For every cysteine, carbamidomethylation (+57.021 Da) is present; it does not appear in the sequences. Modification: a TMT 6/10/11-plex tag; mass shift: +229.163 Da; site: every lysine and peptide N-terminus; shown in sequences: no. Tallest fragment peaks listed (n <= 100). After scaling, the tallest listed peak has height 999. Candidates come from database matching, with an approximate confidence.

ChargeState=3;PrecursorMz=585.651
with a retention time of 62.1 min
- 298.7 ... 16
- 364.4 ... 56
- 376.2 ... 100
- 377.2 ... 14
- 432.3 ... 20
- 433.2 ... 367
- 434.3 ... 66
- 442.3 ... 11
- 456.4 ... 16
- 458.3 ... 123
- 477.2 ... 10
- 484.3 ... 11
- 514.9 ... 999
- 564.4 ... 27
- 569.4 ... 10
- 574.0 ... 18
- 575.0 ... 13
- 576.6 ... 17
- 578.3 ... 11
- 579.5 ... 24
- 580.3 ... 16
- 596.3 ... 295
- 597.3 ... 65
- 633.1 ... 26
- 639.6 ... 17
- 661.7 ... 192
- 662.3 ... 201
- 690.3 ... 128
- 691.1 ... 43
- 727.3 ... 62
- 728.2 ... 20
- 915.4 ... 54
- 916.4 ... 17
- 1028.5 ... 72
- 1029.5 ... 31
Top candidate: WMAPEAIMYGK
Assignment confidence: very strong, 99%
Mods: only the fixed ones | Chemical formula: C76[13C]8H129N15[15N]2O19S2 | Calculated mass: 1753.9301 Da | Matched intensity: 84% | Source protein: Tyrosine-protein kinase transmembrane receptor ROR2 (ROR2, Q01974) | Residues: 658-668 | Protein's organism: Homo sapiens | Observed mass: 1753.931 Da
Annotated peaks: 364.4 y4(2+), 376.2 y1, 377.2 y1 iso1, 433.2 y2, 434.3 y2 iso1, 458.3 b6(2+), 514.9 b7(2+), 596.3 y3, 597.3 y3 iso1, 662.3 b9(2+), 690.3 b10(2+), 727.3 y4, 728.2 y4 iso1, 915.4 b6, 916.4 b6 iso1, 1028.5 b7, 1029.5 b7 iso1

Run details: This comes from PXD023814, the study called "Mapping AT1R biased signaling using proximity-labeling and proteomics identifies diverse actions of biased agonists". Material from Homo sapiens was analysed. The sample: material: cells (streptavidin-enriched proximity-labeled proteins); genotype: doxycycline-inducible AT1R-APEX overexpression; extract: biotin-streptavidin enrichment; method: TMT multiplexed labeling, Orbitrap. Peptides were generated by digestion with trypsin. The fragments were produced by CID. Low-resolution MS/MS; allow 0.5 m/z on fragment masses.